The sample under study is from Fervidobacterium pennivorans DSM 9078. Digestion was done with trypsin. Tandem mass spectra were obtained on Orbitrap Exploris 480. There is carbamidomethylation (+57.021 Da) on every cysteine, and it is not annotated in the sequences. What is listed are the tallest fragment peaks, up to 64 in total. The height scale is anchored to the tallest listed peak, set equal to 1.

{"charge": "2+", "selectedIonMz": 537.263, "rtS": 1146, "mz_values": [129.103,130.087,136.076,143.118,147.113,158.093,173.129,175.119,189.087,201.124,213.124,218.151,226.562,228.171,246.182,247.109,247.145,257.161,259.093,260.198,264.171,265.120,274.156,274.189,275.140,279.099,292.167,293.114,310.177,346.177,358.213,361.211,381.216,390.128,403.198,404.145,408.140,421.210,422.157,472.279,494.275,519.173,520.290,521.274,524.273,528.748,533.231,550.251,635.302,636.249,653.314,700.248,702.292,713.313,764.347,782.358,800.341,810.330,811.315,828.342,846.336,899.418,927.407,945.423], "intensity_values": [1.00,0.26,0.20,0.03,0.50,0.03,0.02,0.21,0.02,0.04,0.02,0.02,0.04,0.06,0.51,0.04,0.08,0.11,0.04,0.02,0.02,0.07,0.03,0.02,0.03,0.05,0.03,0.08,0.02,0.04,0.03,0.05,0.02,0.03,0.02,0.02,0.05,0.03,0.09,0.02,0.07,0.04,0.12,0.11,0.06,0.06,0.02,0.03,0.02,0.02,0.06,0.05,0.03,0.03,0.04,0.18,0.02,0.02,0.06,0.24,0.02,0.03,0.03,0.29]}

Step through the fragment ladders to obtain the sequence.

The neutral mass is 1072.511 Da for the 2+ precursor at m/z 537.263.

Reading the y ions from the C-terminus, with water plus a proton (19.018) as the start:
y1 147.113: +128.095 = K
y2 246.182: +99.069 = V
y3 361.211: +115.029 = D
y4 524.273: +163.062 = Y
y5 653.314: +129.041 = E
y6 782.358: +129.044 = E
y7 945.423: +163.065 = Y
Interval from the last y ion to the full peptide (MH+): 128.10 = K

Beginning at a proton (1.007), read the b ions from the N-terminus:
b2 292.167: +291.160 = possibly K + Y
b3 421.210: +129.043 = E
b4 550.251: +129.041 = E
b5 713.313: +163.062 = Y
b6 828.342: +115.029 = D
b7 927.407: +99.065 = V
What is left from the last b ion to MH+ less water: 128.10 = K

KYEEYDVK matches; calculated mass 1072.508 Da.

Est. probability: 99%
Fragment matches:
| m/z | ion |
|---|---|
| 147.113 | y1 |
| 246.182 | y2 |
| 361.211 | y3 |
| 524.273 | y4 |
| 653.314 | y5 |
| 782.358 | y6 |
| 945.423 | y7 |
| 292.167 | b2 |
| 421.210 | b3 |
| 550.251 | b4 |
| 713.313 | b5 |
| 828.342 | b6 |
| 927.407 | b7 |
| 129.103 | y1-H2O |
| 130.087 | y1-NH3 |
| 228.171 | y2-H2O |
| 635.302 | y5-H2O |
| 764.347 | y6-H2O |
| 274.156 | b2-H2O |
| 275.140 | b2-NH3 |
| 403.198 | b3-H2O |
| 533.231 | b4-NH3 |
| 810.330 | b6-H2O |
| 811.315 | b6-NH3 |
| 264.171 | a2 |
| 899.418 | a7 |
| 528.748 | precursor-NH3^2+ |
| 259.093 | int. EE |
| 265.120 | int. YE-CO |
| 279.099 | int. YD |
| 293.114 | int. YE |
| 390.128 | int. EYD-H2O |
| 404.145 | int. YEE-H2O |
| 408.140 | int. EYD |
| 422.157 | int. YEE |
| 136.076 | imm(Y) |